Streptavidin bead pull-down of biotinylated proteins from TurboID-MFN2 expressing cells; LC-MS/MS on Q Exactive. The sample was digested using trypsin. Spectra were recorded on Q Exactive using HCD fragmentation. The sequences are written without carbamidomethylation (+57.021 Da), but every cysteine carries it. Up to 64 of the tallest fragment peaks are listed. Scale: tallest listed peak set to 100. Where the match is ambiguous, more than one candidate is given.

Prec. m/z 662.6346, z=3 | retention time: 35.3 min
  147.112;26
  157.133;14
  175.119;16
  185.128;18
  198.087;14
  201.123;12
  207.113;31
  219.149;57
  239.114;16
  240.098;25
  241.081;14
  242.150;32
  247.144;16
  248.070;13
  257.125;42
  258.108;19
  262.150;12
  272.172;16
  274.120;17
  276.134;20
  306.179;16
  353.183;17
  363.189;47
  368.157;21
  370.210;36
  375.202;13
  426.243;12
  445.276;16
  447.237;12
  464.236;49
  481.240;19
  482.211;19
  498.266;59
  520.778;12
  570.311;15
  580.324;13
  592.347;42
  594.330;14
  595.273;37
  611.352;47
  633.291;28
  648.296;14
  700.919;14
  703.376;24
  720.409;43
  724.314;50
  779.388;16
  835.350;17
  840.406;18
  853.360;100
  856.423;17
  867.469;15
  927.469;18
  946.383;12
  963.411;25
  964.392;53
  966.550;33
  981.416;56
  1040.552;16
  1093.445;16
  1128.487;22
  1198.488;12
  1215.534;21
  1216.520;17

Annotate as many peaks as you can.
147.11 [y1+] | 363.19 [y3+] | 464.24 [y4+] | 595.27 [y5+] | 724.31 [y6+] | 853.36 [y7+] | 981.42 [y8+] | 1128.49 [y9+] | 1215.53 [y10+] | 242.15 [b2+] | 370.21 [b3+] | 498.27 [b4+] | 611.35 [b5+] | 835.35 [y7-H2O+] | 963.41 [y8-H2O+] | 964.39 [y8-NH3+] | 482.21 [y8-H2O++] | 1198.49 [y10-NH3+] | 353.18 [b3-NH3+] | 481.24 [b4-NH3+] | 594.33 [b5-NH3+] | 840.41 [b7-H2O+] | 240.10 [QE-H2O internal] | 248.07 [CS internal] | 257.13 [QQ internal] | 258.11 [QE internal] | 274.12 [LC internal] | 276.13 [FQ internal]

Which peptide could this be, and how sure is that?
LQQQLCSFQEEMTSEK
Est. probability: 0.99

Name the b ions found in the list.
b2, b3, b4 and b5.